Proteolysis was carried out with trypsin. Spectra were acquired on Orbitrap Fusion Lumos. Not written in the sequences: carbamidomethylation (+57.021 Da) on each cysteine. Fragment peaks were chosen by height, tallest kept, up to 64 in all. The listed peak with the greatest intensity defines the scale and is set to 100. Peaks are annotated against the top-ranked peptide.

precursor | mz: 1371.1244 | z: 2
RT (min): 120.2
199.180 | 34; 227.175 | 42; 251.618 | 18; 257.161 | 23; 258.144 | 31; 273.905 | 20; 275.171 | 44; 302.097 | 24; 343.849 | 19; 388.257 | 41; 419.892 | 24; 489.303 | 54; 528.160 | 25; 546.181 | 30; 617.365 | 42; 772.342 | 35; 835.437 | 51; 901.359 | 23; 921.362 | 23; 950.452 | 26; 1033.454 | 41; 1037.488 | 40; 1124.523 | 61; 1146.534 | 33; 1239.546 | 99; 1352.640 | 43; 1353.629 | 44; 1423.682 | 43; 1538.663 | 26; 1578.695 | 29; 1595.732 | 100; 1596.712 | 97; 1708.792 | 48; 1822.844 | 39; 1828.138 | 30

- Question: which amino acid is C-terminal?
  K, that is, lysine.

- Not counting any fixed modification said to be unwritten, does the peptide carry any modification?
  The answer is yes: deamidation on N18.

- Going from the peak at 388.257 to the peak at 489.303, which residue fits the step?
  The difference is 101.046, which corresponds to threonine (T), residue mass 101.048.

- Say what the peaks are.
  1595.732 = y15, 1239.546 = y11, 1124.523 = y10, 489.303 = y4, 835.437 = y7, 1708.792 = y16, 275.171 = y2, 1352.640 = y12, 1423.682 = y13, 227.175 = b2, 617.365 = y5, 1033.454 = b9, 388.257 = y3, 1037.488 = y9, 1822.844 = y17, 772.342 = b7, 199.180 = a2, 1146.534 = b10, 258.144 = y2-NH3, 1578.695 = y15-NH3, 950.452 = y8, 302.097 = int. EDG, 257.161 = y2-H2O

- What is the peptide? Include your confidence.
  LLEDGEDFNLGDALDSSN[+0.9840]SMQTIQK (prob. 98%)

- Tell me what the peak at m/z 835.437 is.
  That's y7 at m/z 835.437, in other words the last 7 residues (SMQTIQK), charge 1+.

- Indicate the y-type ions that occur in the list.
  y2, y3, y4, y5, y7, y8, y9, y10, y11, y12, y13, y15, y16 and y17.

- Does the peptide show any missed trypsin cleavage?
  Count: 0.